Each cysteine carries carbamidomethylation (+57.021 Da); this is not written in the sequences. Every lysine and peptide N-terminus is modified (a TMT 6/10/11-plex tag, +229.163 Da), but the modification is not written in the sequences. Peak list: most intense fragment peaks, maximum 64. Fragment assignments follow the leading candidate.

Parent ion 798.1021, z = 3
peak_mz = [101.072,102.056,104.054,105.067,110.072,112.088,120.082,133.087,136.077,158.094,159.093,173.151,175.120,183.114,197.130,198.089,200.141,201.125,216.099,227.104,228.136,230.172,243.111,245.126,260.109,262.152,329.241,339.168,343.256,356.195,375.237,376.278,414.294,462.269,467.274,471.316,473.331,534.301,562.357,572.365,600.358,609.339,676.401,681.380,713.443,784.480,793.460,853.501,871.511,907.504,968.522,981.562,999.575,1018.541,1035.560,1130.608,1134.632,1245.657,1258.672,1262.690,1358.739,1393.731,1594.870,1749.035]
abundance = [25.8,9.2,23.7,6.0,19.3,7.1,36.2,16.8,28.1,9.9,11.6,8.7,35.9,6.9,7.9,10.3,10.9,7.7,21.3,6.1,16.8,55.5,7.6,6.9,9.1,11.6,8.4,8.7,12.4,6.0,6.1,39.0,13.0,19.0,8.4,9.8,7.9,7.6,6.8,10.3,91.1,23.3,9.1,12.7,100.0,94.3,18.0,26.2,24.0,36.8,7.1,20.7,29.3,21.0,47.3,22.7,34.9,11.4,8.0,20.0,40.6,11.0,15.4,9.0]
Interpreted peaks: 713.443 is b5, 784.480 is b6, 600.358 is b4, 230.172 is whole tag, 1035.560 is y9, 907.504 is y8, 120.082 is imm F, 175.120 is y1, 1134.632 is y10, 999.575 is b8, 853.501 is b7-H2O, 101.072 is imm Q, 871.511 is b7, 104.054 is imm M, 609.339 is y5, 1130.608 is b9, 216.099 is internal SQ, 1018.541 is y9-NH3, 981.562 is b8-H2O, 1262.690 is y11, 462.269 is y4, 793.460 is y7, 228.136 is internal QV, 414.294 is b2, 343.256 is b1, 262.152 is y2, 1245.657 is y11-NH3, 1393.731 is y12, 200.141 is internal QV-CO, 198.089 is internal SQ-H2O, 572.365 is a4, 158.094 is y1-NH3, 471.316 is b3, 102.056 is imm E, 260.109 is internal QM, 1258.672 is b10, 201.125 is internal SL, 243.111 is internal QN, 112.088 is imm R-NH3, 183.114 is internal SL-H2O, 245.126 is y2-NH3, 375.237 is y3, 356.195 is internal QVQ
Possible identities:
1. LAGELASQMQVQNIAFSLSR 99%
Mods: only the fixed ones
Calculated mass: 2391.2783 Da
Precursor error: +2.6 ppm
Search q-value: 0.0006
Observed mass: 2391.284 Da

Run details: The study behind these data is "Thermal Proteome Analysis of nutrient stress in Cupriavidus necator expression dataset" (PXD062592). The sample analysed here came from Cupriavidus necator H16. The sample: strain: H16; material: cells. The digestion used trypsin. Tandem mass spectra were obtained on Q Exactive. Where isotope peaks gave a fragment's charge, it was converted to its singly charged m/z.